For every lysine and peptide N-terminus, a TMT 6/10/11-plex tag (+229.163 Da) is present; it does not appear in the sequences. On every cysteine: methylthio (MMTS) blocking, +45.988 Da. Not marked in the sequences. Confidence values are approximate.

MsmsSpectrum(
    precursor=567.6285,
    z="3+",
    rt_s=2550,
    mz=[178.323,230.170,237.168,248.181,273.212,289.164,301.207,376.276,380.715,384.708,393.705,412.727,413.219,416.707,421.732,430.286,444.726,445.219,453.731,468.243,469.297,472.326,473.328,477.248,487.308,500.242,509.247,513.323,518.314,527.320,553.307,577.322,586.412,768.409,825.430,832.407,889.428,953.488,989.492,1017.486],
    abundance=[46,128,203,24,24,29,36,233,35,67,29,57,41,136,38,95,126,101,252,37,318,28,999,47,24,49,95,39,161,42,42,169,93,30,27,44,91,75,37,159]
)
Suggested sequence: SLM(ox)AS(ph)DGQLPK
Certainty: 0.99
Mods: oxidation on M3 and phosphorylation on S5
Error: +0.9 ppm
Bond coverage: 5 of 10
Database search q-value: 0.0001
Taxon: Mus musculus
Residues whose order the peaks leave open: S1-L2, A4-Q8
What each peak is: 376.276 y1 +K | 473.328 y2 +P | 237.168 y2^2 | 586.412 y3 +L | 430.286 b2 +SL | 577.322 b3 +M(ox) | 513.323 b3-CH4SO | 832.407 b6-H3PO4 | 889.428 b7-H3PO4 | 1017.486 b8-H3PO4 | 230.170 cleaved tag

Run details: Sample origin: Mus musculus. Sample conditions: strain: C57BL/6J; material: quadriceps muscle; extract: TiO2 phosphopeptide enrichment (acetyl-lysine flow-through); sex: male; mixed groups: young, aged, aged + Corylin, pooled reference. Cleaved with trypsin. The mass spectrometer was Orbitrap Fusion Lumos.